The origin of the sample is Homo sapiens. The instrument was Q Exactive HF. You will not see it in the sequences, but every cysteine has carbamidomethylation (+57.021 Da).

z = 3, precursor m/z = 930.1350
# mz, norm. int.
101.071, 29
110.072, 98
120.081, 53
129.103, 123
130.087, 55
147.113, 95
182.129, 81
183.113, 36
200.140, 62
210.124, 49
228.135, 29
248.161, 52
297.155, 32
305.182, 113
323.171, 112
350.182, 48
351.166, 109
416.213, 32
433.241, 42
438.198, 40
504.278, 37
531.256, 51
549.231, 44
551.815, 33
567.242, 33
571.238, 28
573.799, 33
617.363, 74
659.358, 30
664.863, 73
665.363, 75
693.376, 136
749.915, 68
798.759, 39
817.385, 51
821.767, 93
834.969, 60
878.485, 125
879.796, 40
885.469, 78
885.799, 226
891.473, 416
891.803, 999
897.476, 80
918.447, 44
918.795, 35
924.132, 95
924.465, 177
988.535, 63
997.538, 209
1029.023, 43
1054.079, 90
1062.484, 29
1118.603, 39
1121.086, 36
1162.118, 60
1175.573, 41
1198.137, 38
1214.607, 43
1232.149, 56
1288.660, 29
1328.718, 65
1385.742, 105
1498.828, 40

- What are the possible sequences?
  QVS[+79.9663]ASELHTSGILGPETLRDLAQGTK (confidence 0.90); QVSAS[+79.9663]ELHTSGILGPETLRDLAQGTK (confidence 0.10)
Positional isomers that this scan does not fully resolve.

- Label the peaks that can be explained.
  101.071 [a1], 110.072 [imm. H], 129.103 [y1-H2O], 130.087 [y1-NH3], 147.113 [y1], 200.140 [a2], 210.124 [b2-H2O], 228.135 [b2], 248.161 [y2], 297.155 [b3-H3PO4], 305.182 [y3], 416.213 [y4-NH3], 433.241 [y4], 504.278 [y5], 551.815 [y10^2], 617.363 [y6], 664.863 [y12^2], 665.363 [y12^2 M+1], 693.376 [y13^2], 749.915 [y14^2], 798.759 [y23^3], 834.969 [y16^2], 878.485 [y17^2], 897.476 [precursor-H3PO4^3], 924.132 [precursor-H2O^3], 924.465 [precursor-NH3^3], 988.535 [y19-H2O^2], 997.538 [y19^2], 1054.079 [y20^2], 1118.603 [y21^2], 1162.118 [y22^2], 1232.149 [y24-H3PO4^2], 1328.718 [y12], 1385.742 [y13], 1498.828 [y14]